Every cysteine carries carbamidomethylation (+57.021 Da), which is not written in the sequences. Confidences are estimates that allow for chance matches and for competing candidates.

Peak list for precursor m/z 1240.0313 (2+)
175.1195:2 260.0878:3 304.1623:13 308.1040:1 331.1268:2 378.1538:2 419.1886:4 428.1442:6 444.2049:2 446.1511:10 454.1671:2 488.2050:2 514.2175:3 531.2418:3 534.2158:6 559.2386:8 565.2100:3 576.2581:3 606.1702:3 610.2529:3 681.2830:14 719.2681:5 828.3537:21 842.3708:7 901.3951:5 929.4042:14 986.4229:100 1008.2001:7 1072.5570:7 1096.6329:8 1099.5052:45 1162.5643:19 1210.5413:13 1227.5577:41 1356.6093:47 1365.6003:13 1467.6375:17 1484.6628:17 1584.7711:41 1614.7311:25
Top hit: SGDADLCFEQEQLGTFFDDER
Conf.: near certain, 99%
Modified residues: only the fixed ones
Molecular formula: C105H151N27O41S
Calculated monoisotopic mass: 2478.0281 Da
Error: +8.0 ppm
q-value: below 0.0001
Taxon: Toxoplasma gondii
Precursor neutral mass: 2478.048 Da
Stretches of unproven order: S1-D3, F8-E9
What each peak is: [(175.1195, "y1"), (260.0878, "b3"), (304.1623, "y2"), (308.1040, "int CF"), (331.1268, "b4"), (419.1886, "y3"), (428.1442, "b5-H2O"), (446.1511, "b5"), (531.2418, "a6"), (534.2158, "y4"), (559.2386, "b6"), (565.2100, "int CFEQ"), (681.2830, "y5"), (719.2681, "b7"), (828.3537, "y6"), (929.4042, "y7"), (986.4229, "y8"), (1099.5052, "y9"), (1210.5413, "y10-NH3"), (1227.5577, "y10"), (1356.6093, "y11"), (1467.6375, "y12-NH3"), (1484.6628, "y12")]

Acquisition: The study's record names Homo sapiens and Toxoplasma gondii RH. Recorded for this sample: strain: RH AP2XII-1 mAID / AP2XI-2 mAID; material: infected human foreskin fibroblast cells; genotype: AP2XII-1 and AP2XI-2 conditional double knockdown (auxin-inducible degron); treatment: indole-3-acetic acid (AP2 depletion); time: 48 h; medium: DMEM with 10% fetal bovine serum. Enzymatic digestion was performed using trypsin. MS used: Q Exactive HF.